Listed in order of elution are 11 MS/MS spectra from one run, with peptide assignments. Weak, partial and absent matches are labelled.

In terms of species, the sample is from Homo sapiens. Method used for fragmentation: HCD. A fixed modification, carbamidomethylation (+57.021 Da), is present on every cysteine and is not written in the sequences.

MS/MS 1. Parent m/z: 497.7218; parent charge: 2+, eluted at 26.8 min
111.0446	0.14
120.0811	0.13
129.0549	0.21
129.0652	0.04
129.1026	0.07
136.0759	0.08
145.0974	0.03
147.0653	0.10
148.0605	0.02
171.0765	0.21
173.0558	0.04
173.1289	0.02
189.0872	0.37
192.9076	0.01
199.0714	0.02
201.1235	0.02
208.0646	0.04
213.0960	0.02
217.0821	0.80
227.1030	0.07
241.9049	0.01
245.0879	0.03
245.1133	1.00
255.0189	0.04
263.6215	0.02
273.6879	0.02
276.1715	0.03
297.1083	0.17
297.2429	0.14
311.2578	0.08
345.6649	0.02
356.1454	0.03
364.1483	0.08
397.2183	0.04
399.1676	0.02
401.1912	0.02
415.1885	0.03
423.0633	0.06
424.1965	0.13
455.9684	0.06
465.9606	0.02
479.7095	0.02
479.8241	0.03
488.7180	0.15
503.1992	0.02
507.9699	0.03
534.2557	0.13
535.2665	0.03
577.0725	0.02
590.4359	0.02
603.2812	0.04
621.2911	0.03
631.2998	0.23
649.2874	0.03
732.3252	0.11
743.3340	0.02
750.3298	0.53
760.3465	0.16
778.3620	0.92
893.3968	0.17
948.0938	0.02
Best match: TDFKEEPE
How sure: secure, 99%
Peak annotations: 245.1133 = y2; 778.3620 = y6; 217.0821 = b2; 750.3298 = b6; 189.0872 = a2; 631.2998 = y5; 893.3968 = y7; 760.3465 = y6-H2O; 488.7180 = precursor-H2O^2; 534.2557 = internal FKEE; 424.1965 = b7^2; 120.0811 = immonium F; 732.3252 = b6-H2O; 364.1483 = b3; 227.1030 = y2-H2O; 603.2812 = b5-H2O; 415.1885 = b7-H2O^2; 356.1454 = y3-H2O; 621.2911 = b5; 276.1715 = internal FK; 148.0605 = y1; 199.0714 = b2-H2O; 503.1992 = y4

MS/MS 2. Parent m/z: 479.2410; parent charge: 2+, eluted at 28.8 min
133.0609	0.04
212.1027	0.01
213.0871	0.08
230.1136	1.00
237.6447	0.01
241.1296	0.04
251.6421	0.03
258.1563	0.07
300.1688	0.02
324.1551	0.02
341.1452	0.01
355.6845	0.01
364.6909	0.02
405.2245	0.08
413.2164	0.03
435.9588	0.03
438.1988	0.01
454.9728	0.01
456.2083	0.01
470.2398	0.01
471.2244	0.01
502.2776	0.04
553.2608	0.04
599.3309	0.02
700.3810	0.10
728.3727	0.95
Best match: TRFPPEPN
How sure: probable, 90%
Peak annotations: 230.1136 = y2; 728.3727 = b6; 700.3810 = a6; 405.2245 = b3; 213.0871 = y2-NH3; 258.1563 = b2; 241.1296 = b2-NH3; 502.2776 = b4; 133.0609 = y1; 553.2608 = y5; 251.6421 = b4^2; 413.2164 = b7^2; 300.1688 = b5^2; 364.6909 = b6^2; 324.1551 = internal PPE; 599.3309 = b5; 355.6845 = b6-H2O^2; 438.1988 = y4-H2O; 456.2083 = y4; 212.1027 = y2-H2O; 341.1452 = y3-H2O; 470.2398 = precursor-H2O^2; 471.2244 = internal FPPE

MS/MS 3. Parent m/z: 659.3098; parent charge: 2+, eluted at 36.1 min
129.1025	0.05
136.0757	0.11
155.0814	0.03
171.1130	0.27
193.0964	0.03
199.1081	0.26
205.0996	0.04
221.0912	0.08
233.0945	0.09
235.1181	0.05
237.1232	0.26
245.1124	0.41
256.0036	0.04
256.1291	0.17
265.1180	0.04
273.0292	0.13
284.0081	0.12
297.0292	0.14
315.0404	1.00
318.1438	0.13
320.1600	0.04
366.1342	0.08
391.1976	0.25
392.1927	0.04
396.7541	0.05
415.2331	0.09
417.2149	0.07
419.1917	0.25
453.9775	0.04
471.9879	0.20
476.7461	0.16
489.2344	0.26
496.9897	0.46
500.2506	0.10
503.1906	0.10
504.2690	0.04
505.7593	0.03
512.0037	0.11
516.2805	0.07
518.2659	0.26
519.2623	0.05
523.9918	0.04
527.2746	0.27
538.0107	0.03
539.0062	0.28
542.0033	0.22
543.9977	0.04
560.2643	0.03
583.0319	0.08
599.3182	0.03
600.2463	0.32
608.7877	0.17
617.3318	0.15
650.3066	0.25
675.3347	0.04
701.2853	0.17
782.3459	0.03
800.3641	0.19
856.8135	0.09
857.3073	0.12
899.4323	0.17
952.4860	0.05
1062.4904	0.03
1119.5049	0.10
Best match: TPGYVVTPHTMN[Deamidated]
How sure: secure, 99%
Peak annotations: 600.2463 = y5; 527.2746 = b10^2; 171.1130 = a2; 518.2659 = b5; 199.1081 = b2; 650.3066 = precursor-H2O^2; 419.1917 = b4; 391.1976 = a4; 800.3641 = y7; 608.7877 = y11^2; 701.2853 = y6; 899.4323 = y8; 256.1291 = b3; 476.7461 = b9^2; 617.3318 = b6; 318.1438 = internal PGY; 136.0757 = immonium Y; 1119.5049 = y10; 500.2506 = b5-H2O; 503.1906 = y4; 233.0945 = internal TM; 221.0912 = internal GY; 366.1342 = y3; 516.2805 = internal PGYVV; 417.2149 = internal PGYV; 235.1181 = internal PH; 952.4860 = b9; 205.0996 = internal TM-CO; 320.1600 = internal GYV; 155.0814 = internal PG; 1062.4904 = y9; 193.0964 = internal GY-CO; 560.2643 = y10^2; 599.3182 = b6-H2O; 782.3459 = y7-H2O

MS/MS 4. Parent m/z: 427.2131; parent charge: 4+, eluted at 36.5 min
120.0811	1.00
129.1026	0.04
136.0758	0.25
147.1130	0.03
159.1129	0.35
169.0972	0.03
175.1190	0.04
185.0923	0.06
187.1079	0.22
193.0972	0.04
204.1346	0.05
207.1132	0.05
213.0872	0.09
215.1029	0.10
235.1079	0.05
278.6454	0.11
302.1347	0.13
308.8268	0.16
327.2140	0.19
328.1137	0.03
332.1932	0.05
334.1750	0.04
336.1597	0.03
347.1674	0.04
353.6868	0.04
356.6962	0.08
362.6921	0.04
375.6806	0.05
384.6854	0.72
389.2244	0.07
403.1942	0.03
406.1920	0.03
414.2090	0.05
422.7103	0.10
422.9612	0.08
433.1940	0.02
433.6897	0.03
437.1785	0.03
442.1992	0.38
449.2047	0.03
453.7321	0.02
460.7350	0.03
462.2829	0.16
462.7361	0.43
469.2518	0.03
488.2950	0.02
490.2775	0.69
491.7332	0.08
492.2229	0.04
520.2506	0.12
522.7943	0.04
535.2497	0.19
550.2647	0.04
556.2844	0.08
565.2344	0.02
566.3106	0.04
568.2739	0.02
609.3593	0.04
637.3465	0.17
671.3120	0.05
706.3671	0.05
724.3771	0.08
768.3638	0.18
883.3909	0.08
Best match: RLGYFSVDPDSHQGK
How sure: secure, 99%
Peak annotations: 120.0811 = immonium F; 384.6854 = y7^2; 490.2775 = b4; 442.1992 = y8^2; 136.0758 = immonium Y; 187.1079 = y2-NH3; 327.2140 = b3; 535.2497 = y10^2; 768.3638 = y7; 637.3465 = b5; 462.2829 = a4; 302.1347 = internal SVD; 278.6454 = y5^2; 215.1029 = internal VD; 422.7103 = precursor-H2O^4; 213.0872 = internal DP; 883.3909 = y8; 556.2844 = y5; 491.7332 = y9^2; 422.9612 = precursor-NH3^4; 724.3771 = b6; 185.0923 = internal DP-CO; 671.3120 = y6; 375.6806 = y7-H2O^2; 706.3671 = b6-H2O; 235.1079 = internal FS; 207.1132 = internal FS-CO; 204.1346 = y2; 332.1932 = y3; 334.1750 = internal LGY; 353.6868 = b6-H2O^2; 129.1026 = y1-H2O; 362.6921 = b6^2; 328.1137 = internal DPD; 437.1785 = internal PDSH; 460.7350 = b8-H2O^2; 433.6897 = y8-NH3^2; 406.1920 = y11^3; 147.1130 = y1; 469.2518 = y4; 449.2047 = internal FSVD; 336.1597 = y6^2; 433.1940 = y8-H2O^2; 565.2344 = internal PDSHQ

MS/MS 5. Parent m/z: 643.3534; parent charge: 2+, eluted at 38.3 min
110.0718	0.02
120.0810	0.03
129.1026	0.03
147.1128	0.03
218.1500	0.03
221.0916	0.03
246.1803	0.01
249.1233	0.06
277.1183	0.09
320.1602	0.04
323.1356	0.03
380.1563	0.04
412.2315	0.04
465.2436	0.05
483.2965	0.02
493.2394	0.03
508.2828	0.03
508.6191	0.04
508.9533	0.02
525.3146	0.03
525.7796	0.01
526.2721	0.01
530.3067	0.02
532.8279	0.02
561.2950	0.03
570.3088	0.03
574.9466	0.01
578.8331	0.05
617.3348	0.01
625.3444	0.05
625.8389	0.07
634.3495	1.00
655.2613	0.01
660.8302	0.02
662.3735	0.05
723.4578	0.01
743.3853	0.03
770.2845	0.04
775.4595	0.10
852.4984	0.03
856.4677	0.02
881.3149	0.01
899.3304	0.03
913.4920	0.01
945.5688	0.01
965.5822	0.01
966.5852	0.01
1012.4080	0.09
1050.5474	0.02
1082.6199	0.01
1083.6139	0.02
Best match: EPNGILHIGHAK
How sure: secure, 99%
Peak annotations: 634.3495 = precursor-H2O^2; 775.4595 = y7; 578.8331 = y11^2; 662.3735 = y6; 380.1563 = b4-H2O; 412.2315 = y4; 218.1500 = y2; 493.2394 = b5-H2O; 323.1356 = b3-H2O; 147.1128 = y1; 743.3853 = b7-H2O; 561.2950 = b11-H2O^2; 525.3146 = y5; 129.1026 = y1-H2O; 508.2828 = y5-NH3; 530.3067 = y10^2; 856.4677 = b8-H2O; 1050.5474 = b10-H2O; 110.0718 = immonium H; 525.7796 = b10-H2O^2; 945.5688 = y9; 526.2721 = b10-NH3^2; 913.4920 = b9-H2O

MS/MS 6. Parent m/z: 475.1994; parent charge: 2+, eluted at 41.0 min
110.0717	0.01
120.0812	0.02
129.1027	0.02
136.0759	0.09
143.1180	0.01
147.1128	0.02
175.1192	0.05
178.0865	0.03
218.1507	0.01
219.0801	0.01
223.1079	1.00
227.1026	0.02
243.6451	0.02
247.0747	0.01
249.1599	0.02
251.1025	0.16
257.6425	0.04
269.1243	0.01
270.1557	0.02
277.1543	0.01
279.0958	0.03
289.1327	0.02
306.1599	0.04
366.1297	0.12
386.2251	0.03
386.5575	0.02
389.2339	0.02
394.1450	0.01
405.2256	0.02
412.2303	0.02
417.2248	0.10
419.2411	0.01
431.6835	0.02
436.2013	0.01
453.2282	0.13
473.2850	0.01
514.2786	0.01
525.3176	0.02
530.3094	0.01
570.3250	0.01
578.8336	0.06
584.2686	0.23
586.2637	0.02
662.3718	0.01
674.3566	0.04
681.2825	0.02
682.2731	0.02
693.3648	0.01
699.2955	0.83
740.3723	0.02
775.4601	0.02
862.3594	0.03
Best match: SYDMFMR
How sure: secure, 99%
Peak annotations: 223.1079 = a2; 699.2955 = y5; 584.2686 = y4; 251.1025 = b2; 453.2282 = y3; 366.1297 = b3; 136.0759 = immonium Y; 175.1192 = y1; 306.1599 = y2; 279.0958 = internal YD; 862.3594 = y6; 120.0812 = immonium F; 289.1327 = y2-NH3; 681.2825 = y5-H2O; 682.2731 = y5-NH3; 431.6835 = y6^2; 436.2013 = y3-NH3; 394.1450 = internal DMF; 247.0747 = internal DM; 219.0801 = internal DM-CO

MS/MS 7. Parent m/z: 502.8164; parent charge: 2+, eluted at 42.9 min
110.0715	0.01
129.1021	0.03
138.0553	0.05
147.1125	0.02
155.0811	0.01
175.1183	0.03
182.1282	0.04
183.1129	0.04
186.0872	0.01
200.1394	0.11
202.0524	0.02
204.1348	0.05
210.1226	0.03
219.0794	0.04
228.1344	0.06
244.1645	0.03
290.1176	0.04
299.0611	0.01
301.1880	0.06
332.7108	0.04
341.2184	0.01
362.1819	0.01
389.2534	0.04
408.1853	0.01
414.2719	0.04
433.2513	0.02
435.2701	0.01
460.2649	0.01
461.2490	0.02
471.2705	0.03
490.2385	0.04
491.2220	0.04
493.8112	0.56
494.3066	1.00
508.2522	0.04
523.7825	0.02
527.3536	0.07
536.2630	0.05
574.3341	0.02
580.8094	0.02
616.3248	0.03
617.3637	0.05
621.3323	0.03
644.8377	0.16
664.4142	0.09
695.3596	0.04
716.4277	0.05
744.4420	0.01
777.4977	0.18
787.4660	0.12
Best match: QVLHLLGPK
How sure: secure, 99%
Peak annotations: 494.3066 = precursor-NH3^2; 493.8112 = precursor-H2O^2; 777.4977 = y7; 200.1394 = a2; 664.4142 = y6; 527.3536 = y5; 301.1880 = y3; 228.1344 = b2; 414.2719 = y4; 332.7108 = y6^2; 389.2534 = y7^2; 210.1226 = b2-H2O; 129.1021 = y1-H2O; 244.1645 = y2; 461.2490 = b4-NH3; 147.1125 = y1; 574.3341 = b5-NH3; 155.0811 = internal GP; 744.4420 = b7-NH3; 341.2184 = b3; 110.0715 = immonium H; 460.2649 = b4-H2O

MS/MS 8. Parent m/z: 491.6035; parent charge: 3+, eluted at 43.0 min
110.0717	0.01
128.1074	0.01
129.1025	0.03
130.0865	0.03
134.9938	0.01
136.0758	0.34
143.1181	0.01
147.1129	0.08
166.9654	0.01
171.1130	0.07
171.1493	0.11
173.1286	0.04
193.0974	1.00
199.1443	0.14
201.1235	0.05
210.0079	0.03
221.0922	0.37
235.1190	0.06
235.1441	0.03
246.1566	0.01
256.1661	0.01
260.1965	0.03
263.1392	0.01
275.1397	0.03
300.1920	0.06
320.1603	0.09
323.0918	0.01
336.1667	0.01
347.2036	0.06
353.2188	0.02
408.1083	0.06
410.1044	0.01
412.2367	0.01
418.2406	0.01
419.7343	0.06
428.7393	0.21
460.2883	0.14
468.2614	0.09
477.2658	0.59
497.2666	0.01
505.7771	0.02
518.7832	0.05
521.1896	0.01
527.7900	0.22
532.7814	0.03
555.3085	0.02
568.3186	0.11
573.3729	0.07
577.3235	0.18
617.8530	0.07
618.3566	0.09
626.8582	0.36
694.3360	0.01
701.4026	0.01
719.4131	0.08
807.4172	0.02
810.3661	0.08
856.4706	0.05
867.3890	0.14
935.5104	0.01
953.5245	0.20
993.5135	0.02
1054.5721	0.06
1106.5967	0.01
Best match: GYVVTPHTMNLLK
How sure: secure, 99%
Peak annotations: 193.0974 = a2; 477.2658 = y8^2; 221.0922 = b2; 626.8582 = y11^2; 136.0758 = immonium Y; 527.7900 = y9^2; 428.7393 = y7^2; 953.5245 = y8; 577.3235 = y10^2; 199.1443 = internal VV; 171.1493 = internal VV-CO; 568.3186 = y10-H2O^2; 320.1603 = b3; 468.2614 = y8-H2O^2; 618.3566 = y11-H2O^2 13C; 719.4131 = y6; 147.1129 = y1; 617.8530 = y11-H2O^2; 300.1920 = internal VVT; 419.7343 = y7-H2O^2; 1054.5721 = y9; 235.1190 = internal PH; 856.4706 = y7; 201.1235 = internal VT; 518.7832 = y9-H2O^2; 173.1286 = internal VT-CO; 235.1441 = internal YV-CO; 130.0865 = y1-NH3; 260.1965 = y2; 129.1025 = y1-H2O; 110.0717 = immonium H; 418.2406 = y11^3; 694.3360 = internal PHTMNL; 336.1667 = internal TPH; 935.5104 = y8-H2O; 263.1392 = internal YV; 701.4026 = y6-H2O

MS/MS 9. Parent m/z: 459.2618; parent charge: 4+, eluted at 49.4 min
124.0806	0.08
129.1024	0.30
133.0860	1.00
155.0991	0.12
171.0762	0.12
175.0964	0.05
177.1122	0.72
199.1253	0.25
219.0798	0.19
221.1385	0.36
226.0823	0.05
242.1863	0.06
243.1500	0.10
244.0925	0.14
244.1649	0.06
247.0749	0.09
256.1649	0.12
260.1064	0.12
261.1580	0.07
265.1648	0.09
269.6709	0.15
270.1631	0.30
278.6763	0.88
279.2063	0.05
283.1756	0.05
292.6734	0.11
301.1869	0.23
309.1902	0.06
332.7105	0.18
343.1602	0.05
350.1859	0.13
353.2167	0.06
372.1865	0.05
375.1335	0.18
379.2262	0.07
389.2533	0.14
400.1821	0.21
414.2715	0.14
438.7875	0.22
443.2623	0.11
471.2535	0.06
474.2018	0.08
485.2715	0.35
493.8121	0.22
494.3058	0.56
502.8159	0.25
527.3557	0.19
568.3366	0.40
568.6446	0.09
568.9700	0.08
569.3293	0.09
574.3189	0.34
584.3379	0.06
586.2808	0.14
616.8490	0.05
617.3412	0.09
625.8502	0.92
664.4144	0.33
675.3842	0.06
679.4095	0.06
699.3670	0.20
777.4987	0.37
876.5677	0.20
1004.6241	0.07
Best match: IKNEVDMQVLHLLGPK
How sure: secure, 99%
Peak annotations: 625.8502 = y11^2; 494.3058 = y9-NH3^2; 568.3366 = y10^2; 777.4987 = y7; 485.2715 = b4; 574.3189 = y15^3; 664.4144 = y6; 129.1024 = y1-H2O; 199.1253 = y4-NH3^2; 502.8159 = y9^2; 301.1869 = y3; 438.7875 = y8^2; 699.3670 = b6; 876.5677 = y8; 219.0798 = internal DM-CO; 527.3557 = y5; 332.7105 = y6^2; 375.1335 = internal DMQ; 244.0925 = internal NE; 389.2533 = y7^2; 414.2715 = y4; 350.1859 = b6^2; 260.1064 = internal MQ; 292.6734 = b5^2; 617.3412 = y11-NH3^2; 247.0749 = internal DM; 474.2018 = internal VDMQ; 379.2262 = y10^3; 1004.6241 = y9; 675.3842 = y12^2; 584.3379 = b5; 471.2535 = internal KNEV; 244.1649 = y2; 242.1863 = b2; 372.1865 = internal KNE; 343.1602 = internal NEV; 616.8490 = y11-H2O^2; 226.0823 = internal NE-H2O; 283.1756 = y3-H2O

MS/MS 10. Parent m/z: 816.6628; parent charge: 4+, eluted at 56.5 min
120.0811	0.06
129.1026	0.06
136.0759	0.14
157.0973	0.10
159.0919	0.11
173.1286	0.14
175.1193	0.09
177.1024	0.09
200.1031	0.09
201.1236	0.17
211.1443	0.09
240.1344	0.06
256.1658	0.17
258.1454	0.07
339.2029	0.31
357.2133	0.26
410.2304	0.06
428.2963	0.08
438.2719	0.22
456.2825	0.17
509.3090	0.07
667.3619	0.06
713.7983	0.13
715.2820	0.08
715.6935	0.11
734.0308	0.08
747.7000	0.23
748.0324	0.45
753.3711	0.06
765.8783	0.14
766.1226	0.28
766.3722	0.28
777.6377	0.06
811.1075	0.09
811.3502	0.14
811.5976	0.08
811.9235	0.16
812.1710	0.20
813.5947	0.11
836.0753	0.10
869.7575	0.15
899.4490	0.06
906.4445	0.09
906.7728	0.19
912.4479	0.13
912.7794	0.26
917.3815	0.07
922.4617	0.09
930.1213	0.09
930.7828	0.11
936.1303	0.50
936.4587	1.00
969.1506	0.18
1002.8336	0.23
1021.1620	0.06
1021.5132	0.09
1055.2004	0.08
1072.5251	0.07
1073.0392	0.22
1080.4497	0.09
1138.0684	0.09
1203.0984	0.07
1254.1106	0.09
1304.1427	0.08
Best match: VGVTVAQTTMEPHLLEACVRDVLNDTAPRA
How sure: uncertain, 60%
Other contenders: something unlisted, uncertain, 40%
Peak annotations: 339.2029 = b4-H2O; 357.2133 = b4; 438.2719 = b5-H2O; 812.1710 = precursor-H2O^4; 456.2825 = b5; 256.1658 = b3; 157.0973 = b2; 509.3090 = b6-H2O; 129.1026 = a2

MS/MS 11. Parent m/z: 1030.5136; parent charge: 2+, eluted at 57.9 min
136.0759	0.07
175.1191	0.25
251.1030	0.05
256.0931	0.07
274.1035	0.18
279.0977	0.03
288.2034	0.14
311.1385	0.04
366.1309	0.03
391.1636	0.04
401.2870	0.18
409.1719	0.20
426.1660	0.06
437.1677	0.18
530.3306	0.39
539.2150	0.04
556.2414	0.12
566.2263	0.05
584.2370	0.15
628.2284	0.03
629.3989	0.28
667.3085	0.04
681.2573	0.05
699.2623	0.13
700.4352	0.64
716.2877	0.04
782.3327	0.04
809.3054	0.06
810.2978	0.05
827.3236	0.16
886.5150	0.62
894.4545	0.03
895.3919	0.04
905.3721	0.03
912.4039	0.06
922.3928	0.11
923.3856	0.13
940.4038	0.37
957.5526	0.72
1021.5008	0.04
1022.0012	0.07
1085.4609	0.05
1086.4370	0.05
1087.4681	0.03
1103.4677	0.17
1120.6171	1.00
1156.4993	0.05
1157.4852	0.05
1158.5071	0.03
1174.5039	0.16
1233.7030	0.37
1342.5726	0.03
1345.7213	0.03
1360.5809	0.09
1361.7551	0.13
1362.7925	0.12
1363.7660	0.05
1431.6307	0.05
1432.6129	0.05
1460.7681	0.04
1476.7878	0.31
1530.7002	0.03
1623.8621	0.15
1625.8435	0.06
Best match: ASDYFDQLYAWAVELIR
How sure: secure, 99%
Peak annotations: 1120.6171 = y9; 957.5526 = y8; 700.4352 = y6; 886.5150 = y7; 530.3306 = y4; 940.4038 = b8; 1233.7030 = y10; 1476.7878 = y12; 629.3989 = y5; 175.1191 = y1; 409.1719 = a4; 437.1677 = b4; 401.2870 = y3; 274.1035 = b3; 1103.4677 = b9; 827.3236 = b7; 1174.5039 = b10; 584.2370 = b5; 1623.8621 = y13; 288.2034 = y2; 923.3856 = b8-NH3; 699.2623 = b6; 1361.7551 = y11; 556.2414 = a5; 922.3928 = b8-H2O; 1360.5809 = b11; 136.0759 = immonium Y; 256.0931 = b3-H2O; 1022.0012 = precursor-NH3^2; 809.3054 = b7-H2O; 426.1660 = internal DYF; 1086.4370 = b9-NH3; 810.2978 = b7-NH3; 1156.4993 = b10-H2O; 1085.4609 = b9-H2O; 1157.4852 = b10-NH3; 681.2573 = b6-H2O; 566.2263 = b5-H2O; 251.1030 = internal DY-CO; 1431.6307 = b12; 391.1636 = internal FDQ; 311.1385 = internal YF; 1021.5008 = precursor-H2O^2; 1342.5726 = b11-H2O; 366.1309 = internal SDY; 1530.7002 = b13; 279.0977 = internal DY